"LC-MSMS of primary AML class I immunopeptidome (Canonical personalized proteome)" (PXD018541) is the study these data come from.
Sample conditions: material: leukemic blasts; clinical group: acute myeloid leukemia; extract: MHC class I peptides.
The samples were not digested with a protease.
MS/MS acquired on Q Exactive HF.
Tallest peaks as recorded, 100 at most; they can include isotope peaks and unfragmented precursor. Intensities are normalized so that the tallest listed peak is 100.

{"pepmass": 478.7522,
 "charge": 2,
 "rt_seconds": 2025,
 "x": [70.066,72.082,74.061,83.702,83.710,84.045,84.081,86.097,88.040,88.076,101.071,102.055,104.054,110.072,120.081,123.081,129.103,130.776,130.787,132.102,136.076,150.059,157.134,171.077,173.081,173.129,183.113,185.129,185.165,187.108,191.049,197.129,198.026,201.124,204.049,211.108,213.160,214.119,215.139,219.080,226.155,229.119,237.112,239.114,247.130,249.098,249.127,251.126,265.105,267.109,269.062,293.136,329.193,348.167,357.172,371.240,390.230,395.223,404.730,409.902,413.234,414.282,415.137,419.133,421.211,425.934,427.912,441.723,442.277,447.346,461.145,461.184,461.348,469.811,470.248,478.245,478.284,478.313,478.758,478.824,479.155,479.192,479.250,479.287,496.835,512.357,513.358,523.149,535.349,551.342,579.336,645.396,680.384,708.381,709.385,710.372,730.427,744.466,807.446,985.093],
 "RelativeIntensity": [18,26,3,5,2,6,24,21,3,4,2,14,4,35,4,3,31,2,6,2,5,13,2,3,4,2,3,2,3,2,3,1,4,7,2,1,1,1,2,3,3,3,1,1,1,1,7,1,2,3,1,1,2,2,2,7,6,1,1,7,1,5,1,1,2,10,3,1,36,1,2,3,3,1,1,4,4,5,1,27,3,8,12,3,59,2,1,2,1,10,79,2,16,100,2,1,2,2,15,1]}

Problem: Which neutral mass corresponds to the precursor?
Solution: 955.490 Da, from (m/z − 1.00728) × 2.

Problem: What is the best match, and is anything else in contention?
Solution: RTAIHEVM (highly likely)

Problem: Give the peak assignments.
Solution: 150.06 (y1); 249.13 (y2); 329.19 (b3); 442.28 (b4); 579.34 (b5); 708.38 (b6); 807.45 (b7); 395.22 (b7-18^2); 414.28 (a4); 551.34 (a5); 680.38 (a6); 157.13 (internal AI-28); 185.13 (internal AI); 201.12 (internal EV-28); 211.11 (internal EV-18); 229.12 (internal EV); 239.11 (internal HE-28); 249.10 (internal HE-18); 267.11 (internal HE); 72.08 (immonium V); 74.06 (immonium T); 84.05 (immonium E-18); 86.10 (immonium L/I); 102.06 (immonium E); 104.05 (immonium M); 110.07 (immonium H); 709.39 (b6 M+1)

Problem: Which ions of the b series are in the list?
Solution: b3, b4, b5, b6 and b7.

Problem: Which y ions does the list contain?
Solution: y1 and y2.

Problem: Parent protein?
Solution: DNA replication licensing factor MCM3 (MCM3, P25205), residues 419 to 426 (other genes whose proteins hold it: 1).